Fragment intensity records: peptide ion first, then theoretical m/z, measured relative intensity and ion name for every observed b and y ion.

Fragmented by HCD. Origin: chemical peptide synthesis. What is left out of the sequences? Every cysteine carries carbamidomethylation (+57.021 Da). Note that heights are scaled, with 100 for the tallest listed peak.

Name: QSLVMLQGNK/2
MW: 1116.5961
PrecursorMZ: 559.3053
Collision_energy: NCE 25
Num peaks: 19
147.113 5 y1
216.098 20 b2
261.156 4 y2
318.177 19 y3
329.182 16 b3
345.684 3 y6^2
395.218 8 y7^2
428.250 6 b4
446.236 23 y4
451.760 4 y8^2
495.276 1 y9^2
559.320 96 y5
672.375 1 b6
690.360 100 y6
789.429 43 y7
800.433 1 b7
902.513 26 y8
971.498 1 b9
989.545 9 y9

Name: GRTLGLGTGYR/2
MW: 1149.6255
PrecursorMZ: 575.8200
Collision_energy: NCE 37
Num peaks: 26
175.119 99 y1
214.130 40 b2
299.687 1 b6^2
315.178 14 b3
328.198 1 b7^2
338.182 6 y2
378.722 2 b8^2
395.204 12 y3
407.233 2 b9^2
418.735 1 y8^2
428.262 9 b4
469.259 2 y9^2
485.283 13 b5
488.764 1 b10^2
496.251 10 y4
547.309 9 y10^2
553.273 62 y5
598.367 19 b6
655.389 17 b7
666.357 22 y6
723.378 100 y7
756.436 9 b8
813.458 37 b9
836.462 41 y8
937.510 50 y9
976.521 11 b10

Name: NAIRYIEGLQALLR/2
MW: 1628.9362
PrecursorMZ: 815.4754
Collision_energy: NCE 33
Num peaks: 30
175.119 100 y1
186.087 43 b2
288.203 11 y2
299.171 32 b3
401.287 6 y3
455.272 34 b4
459.246 5 b8^2
472.324 9 y4
515.788 13 b9^2
579.817 31 b10^2
600.383 13 y5
615.336 32 b11^2
618.336 6 b5
666.393 12 y11^2
713.467 6 y6
722.935 8 y12^2
731.420 13 b6
758.454 7 y13^2
770.488 89 y7
860.462 54 b7
899.531 48 y8
917.484 19 b8
1012.615 39 y9
1030.568 28 b9
1158.627 20 b10
1175.678 70 y10
1229.664 29 b11
1331.779 2 y11
1342.748 25 b12
1455.832 36 b13

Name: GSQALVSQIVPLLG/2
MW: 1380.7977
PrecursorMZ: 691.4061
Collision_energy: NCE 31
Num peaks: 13
189.123 32 y2
273.119 10 b3
302.207 5 y3
344.156 22 b4
399.260 100 y4
457.241 25 b5
498.329 10 y5
556.309 27 b6
643.341 3 b7
771.400 11 b8
884.484 21 b9
983.552 14 b10
1193.689 10 b12